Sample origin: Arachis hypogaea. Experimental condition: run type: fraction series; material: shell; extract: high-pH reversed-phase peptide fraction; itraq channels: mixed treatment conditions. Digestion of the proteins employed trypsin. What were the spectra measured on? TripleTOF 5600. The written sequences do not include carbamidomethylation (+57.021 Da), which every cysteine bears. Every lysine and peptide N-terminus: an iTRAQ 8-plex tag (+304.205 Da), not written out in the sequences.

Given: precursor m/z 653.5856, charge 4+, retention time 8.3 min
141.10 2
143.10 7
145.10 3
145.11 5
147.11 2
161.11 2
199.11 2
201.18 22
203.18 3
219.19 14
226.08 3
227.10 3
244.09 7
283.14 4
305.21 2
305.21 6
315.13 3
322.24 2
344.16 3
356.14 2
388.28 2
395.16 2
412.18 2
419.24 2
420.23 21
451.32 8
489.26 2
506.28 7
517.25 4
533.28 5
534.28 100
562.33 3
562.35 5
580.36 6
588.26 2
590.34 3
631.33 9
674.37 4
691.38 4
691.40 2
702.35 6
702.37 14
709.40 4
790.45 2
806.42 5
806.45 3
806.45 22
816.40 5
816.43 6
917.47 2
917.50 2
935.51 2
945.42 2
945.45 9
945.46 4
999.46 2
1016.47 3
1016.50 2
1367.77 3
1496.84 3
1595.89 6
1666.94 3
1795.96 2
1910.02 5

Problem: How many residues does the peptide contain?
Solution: A total of 15 residues.

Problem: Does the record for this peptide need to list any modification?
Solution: No.

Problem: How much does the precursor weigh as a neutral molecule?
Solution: Computed: 2610.313 Da. Method: (m/z − 1.00728) × 4.

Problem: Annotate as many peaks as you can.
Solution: int EP-CO 199.11, int NE-H2O 226.08, int EP 227.10, int NE 244.09, int NPA 283.14, intact tag 305.21, int ANE 315.13, int EPE 356.14, int PANE 412.18, b1 420.23, y1 451.32, a2 506.28, b2-NH3 517.25, b2 534.28, y2-H2O 562.35, y2 580.36, b3 631.33, a4 674.37, int EKE 691.38, y3-H2O 691.40, b4 702.37, y3 709.40, int VEKE 790.45, y4 806.45, b5 816.43, a6 917.47, y5-H2O 917.50, y5 935.51, b6 945.46, b7-NH3 999.46, b7 1016.50, y6 1367.77, y7 1496.84, y8 1595.89, y9 1666.94, y10 1795.96, y11 1910.02

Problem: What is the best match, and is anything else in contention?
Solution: DNPANEAVEKEPEEK (99%)

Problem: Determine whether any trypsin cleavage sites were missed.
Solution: n = 1; after K10.

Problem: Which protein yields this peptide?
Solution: Hyaluronan/mRNA-binding protein domain-containing protein (Ahy_B09g095376, A0A444XDN9), residues 223 to 237.

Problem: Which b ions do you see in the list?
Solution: b1, b2, b3, b4, b5, b6 and b7.

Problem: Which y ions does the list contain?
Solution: y1, y2, y3, y4, y5, y6, y7, y8, y9, y10 and y11.